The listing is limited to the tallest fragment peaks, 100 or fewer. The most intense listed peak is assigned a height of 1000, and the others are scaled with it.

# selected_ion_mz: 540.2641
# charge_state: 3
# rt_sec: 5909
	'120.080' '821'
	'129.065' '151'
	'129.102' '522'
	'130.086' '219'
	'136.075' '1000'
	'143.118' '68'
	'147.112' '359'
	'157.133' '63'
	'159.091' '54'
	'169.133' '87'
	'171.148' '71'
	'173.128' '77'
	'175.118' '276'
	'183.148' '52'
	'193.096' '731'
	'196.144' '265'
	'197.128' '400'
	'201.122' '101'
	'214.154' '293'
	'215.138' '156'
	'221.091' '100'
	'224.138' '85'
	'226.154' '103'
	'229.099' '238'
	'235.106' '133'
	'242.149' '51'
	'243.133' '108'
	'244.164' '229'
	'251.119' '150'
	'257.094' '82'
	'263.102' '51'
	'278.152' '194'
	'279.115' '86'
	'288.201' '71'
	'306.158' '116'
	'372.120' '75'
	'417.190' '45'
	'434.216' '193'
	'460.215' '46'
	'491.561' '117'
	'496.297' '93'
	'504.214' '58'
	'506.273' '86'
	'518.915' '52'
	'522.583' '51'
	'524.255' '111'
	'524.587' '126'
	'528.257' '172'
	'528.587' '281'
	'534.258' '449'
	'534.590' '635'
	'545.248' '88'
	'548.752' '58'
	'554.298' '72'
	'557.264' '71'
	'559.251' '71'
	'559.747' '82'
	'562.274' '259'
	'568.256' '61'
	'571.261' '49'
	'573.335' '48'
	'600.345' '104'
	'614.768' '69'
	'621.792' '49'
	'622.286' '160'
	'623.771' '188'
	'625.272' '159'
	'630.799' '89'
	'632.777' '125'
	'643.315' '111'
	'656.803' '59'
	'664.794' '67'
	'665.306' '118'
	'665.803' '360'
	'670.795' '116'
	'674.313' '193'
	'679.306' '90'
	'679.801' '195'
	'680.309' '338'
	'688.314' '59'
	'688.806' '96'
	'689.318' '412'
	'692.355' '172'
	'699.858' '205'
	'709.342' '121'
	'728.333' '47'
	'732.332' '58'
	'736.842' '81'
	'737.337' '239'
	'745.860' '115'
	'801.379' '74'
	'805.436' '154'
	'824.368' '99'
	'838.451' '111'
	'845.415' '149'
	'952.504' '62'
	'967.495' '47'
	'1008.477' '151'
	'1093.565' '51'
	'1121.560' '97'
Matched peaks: -
Candidate: no peptide assigned
Precursor neutral mass: 1617.770 Da

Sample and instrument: Taxon: Mus musculus. Sample details: strain: C57BL/6J; material: quadriceps muscle; extract: multiplexed kinase inhibitor bead enrichment. The peptides come from proteins digested with trypsin. Instrument = Q Exactive HF; fragmentation = HCD.